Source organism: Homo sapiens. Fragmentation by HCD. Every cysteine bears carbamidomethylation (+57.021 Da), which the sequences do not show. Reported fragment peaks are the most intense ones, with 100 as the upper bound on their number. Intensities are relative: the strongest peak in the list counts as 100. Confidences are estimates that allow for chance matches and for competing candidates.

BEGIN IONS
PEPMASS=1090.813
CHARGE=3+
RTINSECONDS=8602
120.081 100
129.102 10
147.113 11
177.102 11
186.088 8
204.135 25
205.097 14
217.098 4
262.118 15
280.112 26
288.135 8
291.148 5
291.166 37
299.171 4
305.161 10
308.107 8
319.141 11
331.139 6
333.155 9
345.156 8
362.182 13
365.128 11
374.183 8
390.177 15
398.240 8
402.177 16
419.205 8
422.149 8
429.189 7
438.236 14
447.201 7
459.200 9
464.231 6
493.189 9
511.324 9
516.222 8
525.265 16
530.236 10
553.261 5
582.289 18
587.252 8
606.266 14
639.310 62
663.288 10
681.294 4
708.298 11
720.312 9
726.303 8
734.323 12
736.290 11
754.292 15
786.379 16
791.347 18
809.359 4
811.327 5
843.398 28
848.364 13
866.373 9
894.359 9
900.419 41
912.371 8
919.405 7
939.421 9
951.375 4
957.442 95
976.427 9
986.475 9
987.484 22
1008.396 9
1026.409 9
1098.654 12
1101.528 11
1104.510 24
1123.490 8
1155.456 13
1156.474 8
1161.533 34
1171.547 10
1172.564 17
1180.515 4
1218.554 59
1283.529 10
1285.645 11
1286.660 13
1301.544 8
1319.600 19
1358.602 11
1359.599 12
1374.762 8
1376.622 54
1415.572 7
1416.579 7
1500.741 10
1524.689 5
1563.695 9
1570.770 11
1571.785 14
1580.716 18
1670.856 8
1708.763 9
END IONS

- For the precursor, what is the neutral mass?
  First m/z − 1.00728, then × 3: 3269.417 Da.

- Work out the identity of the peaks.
  147.113 y1 +K, 204.135 y2 +G, 291.166 y3 +S, 438.236 y4 +F, 525.265 y5 +S, 582.289 y6 +G, 639.310 y7 +G, 786.379 y8 +F, 843.398 y9 +G, 900.419 y10 +G, 957.442 y11 +G, 1104.510 y12 +F, 1161.533 y13 +G, 1218.554 y14 +G, 1319.600 y15 +T, 1376.622 y16 +G, 1580.716 y18 +GF, 1708.763 y20 +GA, 308.107 b2 +CF, 365.128 b3 +G, 422.149 b4 +G, 493.189 b5 +A, 754.292 b8 +GGF, 811.327 b9 +G, 912.371 b10 +T, 1026.409 b12 +GG, 1301.544 b15 +FGA, 1415.572 b17 +GG, 129.102 y1-H2O, 1358.602 y16-H2O, 1359.599 y16-NH3, 1563.695 y18-NH3, 736.290 b8-H2O, 894.359 b10-H2O, 951.375 b11-H2O, 1008.396 b12-H2O, 1155.456 b13-H2O, 1283.529 b15-H2O, 280.112 a2, 726.303 a8, 177.102 int(FG-CO), 186.088 int(GGA), 205.097 int(FG), 262.118 int(FGG), 319.141 int(GGFG), 333.155 int(FGGA), 120.081 imm(F), 1416.579 b17 iso1

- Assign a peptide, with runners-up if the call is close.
  CFGGAGGFGTGGFGAGGFGAGFGTGGFGGGFGGSFSGK (0.99)

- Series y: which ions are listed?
  y1, y2, y3, y4, y5, y6, y7, y8, y9, y10, y11, y12, y13, y14, y15, y16, y18 and y20.

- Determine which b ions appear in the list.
  b2, b3, b4, b5, b8, b9, b10, b12, b15 and b17.